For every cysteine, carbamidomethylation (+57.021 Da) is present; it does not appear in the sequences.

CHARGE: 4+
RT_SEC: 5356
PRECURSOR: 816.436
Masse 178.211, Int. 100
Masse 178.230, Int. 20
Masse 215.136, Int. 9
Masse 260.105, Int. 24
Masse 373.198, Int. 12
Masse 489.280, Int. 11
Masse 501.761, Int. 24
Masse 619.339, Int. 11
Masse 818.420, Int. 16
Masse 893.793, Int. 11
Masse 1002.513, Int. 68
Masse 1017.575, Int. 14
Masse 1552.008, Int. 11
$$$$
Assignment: MQIFVK[+114.0429]TLTGK[+114.0429]TITLEVEPSDTIENVK
Certainty: very low, 35%
Marked peaks: 1002.513 [y(9)], 260.105 [b(2)], 501.761 [y(9)^2], 818.420 [y(7)], 619.339 [b(5)], 489.280 [int(FVK[+114.0429])]

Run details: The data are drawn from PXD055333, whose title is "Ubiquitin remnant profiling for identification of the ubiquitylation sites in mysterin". Species: Homo sapiens. Sample details: strain: HEK293T; material: cells; genotype: mysterin wild type overexpression; extract: K-ε-GG ubiquitin remnant peptide enrichment. For digestion, trypsin was used. Mass spectrometer Orbitrap Fusion Lumos, fragmentation HCD.